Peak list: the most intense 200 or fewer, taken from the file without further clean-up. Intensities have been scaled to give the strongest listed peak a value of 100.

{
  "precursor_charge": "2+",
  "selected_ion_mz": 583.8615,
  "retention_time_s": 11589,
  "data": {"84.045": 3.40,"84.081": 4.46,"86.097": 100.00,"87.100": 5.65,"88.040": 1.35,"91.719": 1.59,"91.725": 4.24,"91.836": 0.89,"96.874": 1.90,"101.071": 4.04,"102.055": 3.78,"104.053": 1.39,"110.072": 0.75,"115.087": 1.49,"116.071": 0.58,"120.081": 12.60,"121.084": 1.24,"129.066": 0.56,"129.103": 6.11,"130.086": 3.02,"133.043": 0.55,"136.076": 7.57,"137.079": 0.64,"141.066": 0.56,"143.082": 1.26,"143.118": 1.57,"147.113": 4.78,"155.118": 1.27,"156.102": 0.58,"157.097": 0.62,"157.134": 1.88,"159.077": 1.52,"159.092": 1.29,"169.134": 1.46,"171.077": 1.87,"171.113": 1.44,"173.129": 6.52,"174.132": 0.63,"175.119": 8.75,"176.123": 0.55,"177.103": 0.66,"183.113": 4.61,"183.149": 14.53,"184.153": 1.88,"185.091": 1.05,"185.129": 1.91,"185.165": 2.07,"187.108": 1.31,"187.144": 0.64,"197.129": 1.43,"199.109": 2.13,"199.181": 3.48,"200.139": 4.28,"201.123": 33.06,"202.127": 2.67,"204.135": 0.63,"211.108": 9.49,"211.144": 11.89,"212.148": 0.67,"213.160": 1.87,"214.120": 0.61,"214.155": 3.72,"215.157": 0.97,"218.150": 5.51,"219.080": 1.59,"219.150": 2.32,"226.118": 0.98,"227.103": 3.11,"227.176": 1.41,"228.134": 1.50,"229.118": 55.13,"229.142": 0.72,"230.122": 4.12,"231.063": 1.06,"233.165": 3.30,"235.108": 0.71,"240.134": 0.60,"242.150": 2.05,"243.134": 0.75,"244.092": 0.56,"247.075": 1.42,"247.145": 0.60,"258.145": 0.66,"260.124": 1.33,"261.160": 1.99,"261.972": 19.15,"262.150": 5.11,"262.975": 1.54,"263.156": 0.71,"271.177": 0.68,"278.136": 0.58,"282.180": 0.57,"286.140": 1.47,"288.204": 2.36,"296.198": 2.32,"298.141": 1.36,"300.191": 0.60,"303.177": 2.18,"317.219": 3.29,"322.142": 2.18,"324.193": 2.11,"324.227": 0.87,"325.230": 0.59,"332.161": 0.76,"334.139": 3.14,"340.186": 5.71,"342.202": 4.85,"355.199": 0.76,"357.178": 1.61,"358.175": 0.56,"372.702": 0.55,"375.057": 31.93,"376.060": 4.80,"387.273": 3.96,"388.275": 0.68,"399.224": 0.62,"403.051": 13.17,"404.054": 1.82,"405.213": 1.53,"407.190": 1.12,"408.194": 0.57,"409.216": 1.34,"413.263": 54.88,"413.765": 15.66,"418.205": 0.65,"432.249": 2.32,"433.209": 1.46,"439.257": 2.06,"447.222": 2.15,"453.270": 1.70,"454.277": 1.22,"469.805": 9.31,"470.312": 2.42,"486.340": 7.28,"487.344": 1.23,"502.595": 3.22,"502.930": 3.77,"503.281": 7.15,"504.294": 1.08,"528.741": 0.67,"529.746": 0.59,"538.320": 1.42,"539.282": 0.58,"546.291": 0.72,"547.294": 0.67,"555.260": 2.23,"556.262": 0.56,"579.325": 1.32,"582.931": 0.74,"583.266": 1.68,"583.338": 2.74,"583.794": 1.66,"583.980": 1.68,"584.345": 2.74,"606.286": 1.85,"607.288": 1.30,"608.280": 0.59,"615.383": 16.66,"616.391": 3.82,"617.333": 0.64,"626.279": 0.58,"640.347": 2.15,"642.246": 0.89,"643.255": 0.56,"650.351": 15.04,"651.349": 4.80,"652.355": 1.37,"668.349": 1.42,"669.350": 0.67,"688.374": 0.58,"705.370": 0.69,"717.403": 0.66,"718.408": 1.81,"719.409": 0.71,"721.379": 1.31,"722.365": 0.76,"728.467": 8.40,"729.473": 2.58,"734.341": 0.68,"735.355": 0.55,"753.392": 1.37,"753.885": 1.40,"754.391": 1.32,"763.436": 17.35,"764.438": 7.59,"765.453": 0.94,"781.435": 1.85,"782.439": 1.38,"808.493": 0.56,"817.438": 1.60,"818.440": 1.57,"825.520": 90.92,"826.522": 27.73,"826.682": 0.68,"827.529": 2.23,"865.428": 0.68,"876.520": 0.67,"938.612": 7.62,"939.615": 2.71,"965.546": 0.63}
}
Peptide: EVIPLEVVLR, probability 0.99
Explained intensity: 59%
Bond coverage: 8 of 9
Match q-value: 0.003
Measured neutral mass: 1165.708 Da
Peak annotations: immonium E-H2O 84.045 | immonium L/I 86.097 | immonium L/I isotope 87.100 | a1 102.055 | y1 175.119 | y1 isotope 176.123 | int IP-CO 183.149 | int IP-CO isotope 184.153 | int VI-CO 185.165 | a2 201.123 | a2 isotope 202.127 | b2-H2O 211.108 | int IP 211.144 | int IP isotope 212.148 | int VI 213.160 | b2 229.118 | b2 isotope 230.122 | int LE 243.134 | y2-NH3 271.177 | y2 288.204 | b3-H2O 324.193 | int IPL 324.227 | int PLE 340.186 | b3 342.202 | y3 387.273 | y3 isotope 388.275 | y7^2+ 413.263 | y7^2+ isotope 413.765 | b4 439.257 | int IPLE 453.270 | y8^2+ 469.805 | y4 486.340 | y4 isotope 487.344 | int PLEVV 538.320 | y5 615.383 | y5 isotope 616.391 | y6 728.467 | y6 isotope 729.473 | y7-NH3 808.493 | y7 825.520 | y7 isotope 826.522 | y7 2nd isotope 827.529 | y8 938.612 | y8 isotope 939.615

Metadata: Proteolysis was carried out with trypsin. Mass spectrometer Q Exactive, fragmentation HCD.